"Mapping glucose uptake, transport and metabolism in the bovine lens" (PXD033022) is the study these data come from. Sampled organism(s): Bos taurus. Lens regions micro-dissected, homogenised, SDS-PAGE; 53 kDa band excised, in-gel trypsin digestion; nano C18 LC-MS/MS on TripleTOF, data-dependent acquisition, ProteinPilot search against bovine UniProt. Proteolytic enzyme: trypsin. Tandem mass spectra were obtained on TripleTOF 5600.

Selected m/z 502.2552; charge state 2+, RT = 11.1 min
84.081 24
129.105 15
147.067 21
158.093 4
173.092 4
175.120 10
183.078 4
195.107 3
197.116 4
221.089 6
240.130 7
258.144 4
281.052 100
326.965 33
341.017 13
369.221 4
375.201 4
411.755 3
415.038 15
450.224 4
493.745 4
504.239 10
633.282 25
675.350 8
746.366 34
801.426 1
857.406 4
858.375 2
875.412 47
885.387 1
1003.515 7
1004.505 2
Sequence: KEIEEAER
Probability: 99%
Runners-up: n/a
Mods: none
Calculated mass: 1002.4982 Da
Precursor error: -2.3 ppm
Explained intensity: 42%
Bonds covered: 6 of 7
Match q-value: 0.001
Protein's organism: Bos taurus
Neutral mass: 1002.496 Da
Residues the ladder does not order: A6-E7
Matched peaks:
84.081 24 imm. K-NH3
129.105 15 n/a
147.067 21 n/a
158.093 4 y(1)-NH3
173.092 4 n/a
175.120 10 y(1)
183.078 4 n/a
195.107 3 n/a
197.116 4 n/a
221.089 6 n/a
240.130 7 b(2)-H2O
258.144 4 b(2)
281.052 100 n/a
326.965 33 n/a
341.017 13 n/a
369.221 4 n/a
375.201 4 y(3)
411.755 3 n/a
415.038 15 n/a
450.224 4 n/a
493.745 4 precursor-NH3^2+
504.239 10 y(4)
633.282 25 y(5)
675.350 8 n/a
746.366 34 y(6)
801.426 1 n/a
857.406 4 y(7)-H2O
858.375 2 y(7)-NH3
875.412 47 y(7)
885.387 1 n/a
1003.515 7 n/a
1004.505 2 n/a